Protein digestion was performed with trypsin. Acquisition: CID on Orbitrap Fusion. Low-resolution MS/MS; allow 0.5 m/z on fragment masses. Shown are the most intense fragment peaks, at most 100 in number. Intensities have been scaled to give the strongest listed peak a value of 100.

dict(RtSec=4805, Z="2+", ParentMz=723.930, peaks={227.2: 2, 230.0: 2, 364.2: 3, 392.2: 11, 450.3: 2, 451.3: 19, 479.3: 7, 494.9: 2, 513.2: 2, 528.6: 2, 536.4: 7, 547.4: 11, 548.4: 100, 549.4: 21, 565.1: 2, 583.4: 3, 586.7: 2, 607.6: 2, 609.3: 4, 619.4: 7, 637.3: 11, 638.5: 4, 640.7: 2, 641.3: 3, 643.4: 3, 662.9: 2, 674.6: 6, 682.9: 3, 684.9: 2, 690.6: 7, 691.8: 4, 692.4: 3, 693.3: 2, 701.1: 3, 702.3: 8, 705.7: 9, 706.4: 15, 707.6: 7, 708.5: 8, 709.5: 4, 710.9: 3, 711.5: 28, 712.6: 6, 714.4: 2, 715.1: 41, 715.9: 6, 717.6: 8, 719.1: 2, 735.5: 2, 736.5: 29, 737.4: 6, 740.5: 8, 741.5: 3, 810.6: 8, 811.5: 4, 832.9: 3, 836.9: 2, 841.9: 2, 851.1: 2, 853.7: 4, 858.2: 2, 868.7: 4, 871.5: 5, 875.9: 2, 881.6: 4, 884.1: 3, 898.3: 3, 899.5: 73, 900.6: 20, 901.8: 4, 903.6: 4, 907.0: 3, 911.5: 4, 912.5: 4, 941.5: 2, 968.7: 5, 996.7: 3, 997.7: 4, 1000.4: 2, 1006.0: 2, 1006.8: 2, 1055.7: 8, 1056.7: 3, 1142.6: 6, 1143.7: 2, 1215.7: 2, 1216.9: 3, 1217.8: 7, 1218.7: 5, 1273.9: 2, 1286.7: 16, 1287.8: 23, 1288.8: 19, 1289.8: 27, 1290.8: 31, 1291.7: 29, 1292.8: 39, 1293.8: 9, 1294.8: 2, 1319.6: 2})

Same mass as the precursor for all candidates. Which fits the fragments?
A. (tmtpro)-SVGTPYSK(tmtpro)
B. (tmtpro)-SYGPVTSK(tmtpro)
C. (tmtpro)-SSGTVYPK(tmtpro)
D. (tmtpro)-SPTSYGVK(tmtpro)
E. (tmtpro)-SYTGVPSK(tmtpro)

Choice C, (tmtpro)-SSGTVYPK(tmtpro).

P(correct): 99%
Peaks accounted for: 392.2 b1 | 451.3 a2 or y1 | 479.3 b2 | 536.4 b3 | 548.4 y2 | 549.4 y2 isotope | 619.4 b4-H2O | 637.3 b4 | 638.5 b4 isotope | 708.5 a5 | 711.5 y3 | 712.6 y3 isotope | 715.1 precursor-H2O++ | 736.5 b5 | 737.4 b5 isotope | 810.6 y4 | 811.5 y4 isotope | 871.5 a6 | 881.6 b6-H2O | 899.5 b6 | 900.6 b6 isotope | 911.5 y5 | 968.7 y6 | 996.7 b7 | 1055.7 y7 | 1056.7 y7 isotope